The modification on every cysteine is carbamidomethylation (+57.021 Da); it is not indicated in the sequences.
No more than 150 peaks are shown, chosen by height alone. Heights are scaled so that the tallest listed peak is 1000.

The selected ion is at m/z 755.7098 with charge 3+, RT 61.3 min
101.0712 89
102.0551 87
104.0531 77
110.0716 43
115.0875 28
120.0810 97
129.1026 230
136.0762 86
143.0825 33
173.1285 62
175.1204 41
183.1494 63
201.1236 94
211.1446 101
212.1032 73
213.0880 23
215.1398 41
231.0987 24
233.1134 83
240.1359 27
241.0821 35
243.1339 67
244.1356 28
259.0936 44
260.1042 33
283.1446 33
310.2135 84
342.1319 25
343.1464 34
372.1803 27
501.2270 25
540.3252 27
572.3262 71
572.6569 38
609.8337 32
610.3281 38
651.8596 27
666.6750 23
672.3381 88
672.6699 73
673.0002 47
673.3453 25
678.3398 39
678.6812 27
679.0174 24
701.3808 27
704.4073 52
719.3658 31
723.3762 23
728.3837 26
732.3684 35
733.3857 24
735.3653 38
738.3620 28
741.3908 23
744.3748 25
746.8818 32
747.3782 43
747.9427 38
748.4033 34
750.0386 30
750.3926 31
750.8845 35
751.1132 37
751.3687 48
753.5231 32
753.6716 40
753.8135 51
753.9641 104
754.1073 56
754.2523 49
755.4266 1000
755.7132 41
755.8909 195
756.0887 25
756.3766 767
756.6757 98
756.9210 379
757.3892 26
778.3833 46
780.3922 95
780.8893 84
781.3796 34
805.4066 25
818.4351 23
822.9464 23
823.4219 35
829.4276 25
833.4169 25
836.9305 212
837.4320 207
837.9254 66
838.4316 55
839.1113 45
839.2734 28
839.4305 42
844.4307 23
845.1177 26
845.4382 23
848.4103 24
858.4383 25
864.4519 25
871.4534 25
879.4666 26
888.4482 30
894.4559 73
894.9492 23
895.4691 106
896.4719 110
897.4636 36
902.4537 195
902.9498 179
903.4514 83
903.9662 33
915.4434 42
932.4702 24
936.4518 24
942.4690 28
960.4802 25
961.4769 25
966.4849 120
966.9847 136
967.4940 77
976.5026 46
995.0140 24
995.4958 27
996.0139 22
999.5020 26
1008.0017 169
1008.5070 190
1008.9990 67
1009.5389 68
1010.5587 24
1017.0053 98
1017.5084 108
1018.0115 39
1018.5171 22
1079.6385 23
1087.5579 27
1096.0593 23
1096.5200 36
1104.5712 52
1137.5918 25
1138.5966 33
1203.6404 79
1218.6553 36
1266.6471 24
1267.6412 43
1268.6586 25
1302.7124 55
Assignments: 233.1134 [y2+ +VD] | 143.0825 [b2+ +AA] | 1218.6553 [b12+] | 609.8337 [b12++] | 780.3922 [b15++ +PED] | 836.9305 [b16++ +I] | 902.4537 [b17++ +M] | 966.4849 [b18++ +Q] | 1017.0053 [b19++ +T] | 960.4802 [y17-NH3++] | 1008.0017 [b19-H2O++] | 115.0875 [a2+] | 755.7132 [prec+++] | 342.1319 [PED internal] | 101.0712 [Imm-Q] | 102.0551 [Imm-E] | 104.0531 [Imm-M] | 120.0810 [Imm-F] | 780.8893 [b15++ 13C] | 837.4320 [b16++ 13C] | 902.9498 [b17++ 13C] | 903.4514 [b17++ 13C2] | 966.9847 [b18++ 13C] | 967.4940 [b18++ 13C2] | 1008.5070 [b19-H2O++ 13C] | 1017.5084 [b19++ 13C] | 1018.0115 [b19++ 13C2] | 1018.5171 [b19++ 13C3]
Candidate: AAADKEKGTKFAPEDIMQTVD 90%
Molecular formula: C97H157N25O35S; Calculated monoisotopic mass: 2264.0995 Da; Backbone bonds with an ion: 7 of 20; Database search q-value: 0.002; Order not shown by the fragments: A3-A12, P13-D15, V20-D21

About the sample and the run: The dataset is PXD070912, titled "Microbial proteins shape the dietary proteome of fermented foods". Metaproteomic survey of 17 fermented foods, each analysed in triplicate, to measure how much microbial protein contributes to the food proteome. This subset holds three tempeh runs. Experimental condition: material: tempeh; extract: SDS lysate, S-Trap tryptic peptides. The protease used was trypsin. Fragmentation by HCD; spectra measured on Orbitrap Exploris 480.